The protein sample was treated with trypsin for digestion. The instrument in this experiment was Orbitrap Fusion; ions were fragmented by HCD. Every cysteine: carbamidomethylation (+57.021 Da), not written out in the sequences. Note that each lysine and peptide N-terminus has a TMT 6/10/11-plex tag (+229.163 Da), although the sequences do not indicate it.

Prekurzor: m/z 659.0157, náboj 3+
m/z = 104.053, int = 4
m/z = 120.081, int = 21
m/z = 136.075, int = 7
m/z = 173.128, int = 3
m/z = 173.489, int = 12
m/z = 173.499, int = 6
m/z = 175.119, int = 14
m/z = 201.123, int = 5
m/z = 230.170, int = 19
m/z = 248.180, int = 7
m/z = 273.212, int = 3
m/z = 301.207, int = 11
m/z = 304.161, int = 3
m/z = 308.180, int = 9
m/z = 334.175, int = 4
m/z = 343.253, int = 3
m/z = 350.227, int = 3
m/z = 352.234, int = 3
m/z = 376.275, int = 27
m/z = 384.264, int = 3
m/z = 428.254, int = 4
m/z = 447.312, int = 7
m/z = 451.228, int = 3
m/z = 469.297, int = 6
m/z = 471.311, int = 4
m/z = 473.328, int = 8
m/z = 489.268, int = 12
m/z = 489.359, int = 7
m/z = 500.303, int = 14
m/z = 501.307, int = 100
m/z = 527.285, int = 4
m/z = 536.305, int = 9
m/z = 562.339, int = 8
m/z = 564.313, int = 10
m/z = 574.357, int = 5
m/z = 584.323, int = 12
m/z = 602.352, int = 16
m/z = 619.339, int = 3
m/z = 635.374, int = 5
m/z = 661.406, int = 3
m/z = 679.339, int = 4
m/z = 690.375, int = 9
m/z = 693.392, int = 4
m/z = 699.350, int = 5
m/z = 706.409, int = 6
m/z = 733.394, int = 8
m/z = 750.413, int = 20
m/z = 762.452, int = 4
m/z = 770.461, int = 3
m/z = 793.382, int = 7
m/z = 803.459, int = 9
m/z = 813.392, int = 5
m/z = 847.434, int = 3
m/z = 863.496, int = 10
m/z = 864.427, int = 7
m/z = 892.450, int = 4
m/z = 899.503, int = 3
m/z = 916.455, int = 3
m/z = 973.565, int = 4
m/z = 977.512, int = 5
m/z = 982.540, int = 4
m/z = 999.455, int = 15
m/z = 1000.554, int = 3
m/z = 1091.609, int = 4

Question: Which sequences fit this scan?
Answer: APADDGGADILGYILER
Posterior probability: 99%

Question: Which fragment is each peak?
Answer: imm. Y 136.075, y1 175.119, cleaved tag 230.170, a1 273.212, b1 301.207, y2 304.161, internal-LGY 334.175, b3 469.297, b4 584.323, y5 693.392, b5 699.350, y6 750.413, b7 813.392, y7 863.496, b9 999.455, y9 1091.609

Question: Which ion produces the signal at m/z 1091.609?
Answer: The m/z 1091.609 peak is y9, meaning the last 9 residues (DILGYILER), charge 1+.